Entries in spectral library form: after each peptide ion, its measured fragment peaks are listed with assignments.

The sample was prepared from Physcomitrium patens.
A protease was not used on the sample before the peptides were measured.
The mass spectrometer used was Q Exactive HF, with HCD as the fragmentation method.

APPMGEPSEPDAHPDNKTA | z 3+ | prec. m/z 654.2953
168.065 9
169.097 40 b2+
178.196 10
178.206 14
186.076 9
191.102 13 y2+
201.106 12 internal-PM-CO
204.086 15
229.100 12 internal-PM
266.150 14 b3+
276.108 9
288.156 13
415.165 23 internal-PMGE
427.212 9 y8++
432.088 9
433.241 9 y4+
455.225 15 internal-PDNK
533.252 10 y10++
580.590 8
583.256 14 b6+
598.266 14 y17+++
624.612 10
630.617 80 y18+++
645.321 49 y6+
689.817 40 y13++
728.294 11
782.849 15 y15++
801.848 13
814.375 18
825.345 11
848.376 12 y16++
850.374 13
888.389 10 y17-NH3++
896.894 100 y17++
1021.551 19
1037.425 9
1065.496 35 y10+
1108.461 9 b11+
1148.470 19
1378.623 36 y13+
Confidence: near certain

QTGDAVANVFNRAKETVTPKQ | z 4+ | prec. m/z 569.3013
185.092 23
186.087 18 internal-AN
195.076 13
213.087 17 b2-NH3+
226.155 68 internal-PK
244.093 15 internal-GDA
339.130 17
372.224 58 y3+
385.136 68 b4-NH3+
455.189 32 b5-H2O+
456.173 38 b5-NH3+
473.272 29 y4+
509.236 19
544.634 18 y14+++
554.257 32 b6-H2O+
560.545 31
560.794 25
564.800 52 precursor-H2O++++
565.050 66 precursor-NH3++++
565.301 56 precursor-NH3++++ iso1
601.336 39 y16+++
625.015 28 y17+++
625.294 20 b7-H2O+
636.357 13 y11++
636.858 14 y11++ iso1
673.388 16 y6+
682.365 28 y19+++
701.382 13 y12-NH3++
704.040 12
709.892 100 y12++
739.338 28 b8-H2O+
759.426 31 y13++
778.930 26
802.431 17 y7+
816.447 58 y14++
843.453 13 y15-NH3++
851.965 62 y15++
901.499 15 y16++
1047.558 15
1331.706 13
Confidence: near certain

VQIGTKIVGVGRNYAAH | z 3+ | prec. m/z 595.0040
156.077 59 y1+
178.201 26
184.170 7
211.108 18 b2-NH3+
227.114 9 y2+
228.134 89 b2+
285.010 7
298.202 7
299.062 8
341.219 7 b3+
355.070 33
356.071 34
357.068 25
406.213 11
519.295 21 y15+++
519.630 23 y15+++ iso1
520.295 51
555.978 19
556.308 46
559.309 13
561.982 17 y16+++
583.325 9
589.001 7 precursor-H2O+++
589.334 9 precursor-NH3+++
642.861 11 y12++
693.387 8 y13++
697.905 7
698.406 8
721.897 78 y14++
769.436 9 y15-H2O++
778.439 100 y15++
790.445 8
814.467 28 b16++
833.959 9 y16-NH3++
897.549 10
944.469 19 y9+
1043.537 19 y10+
1156.621 13 y11+
1287.715 12
1400.799 13
Confidence: near certain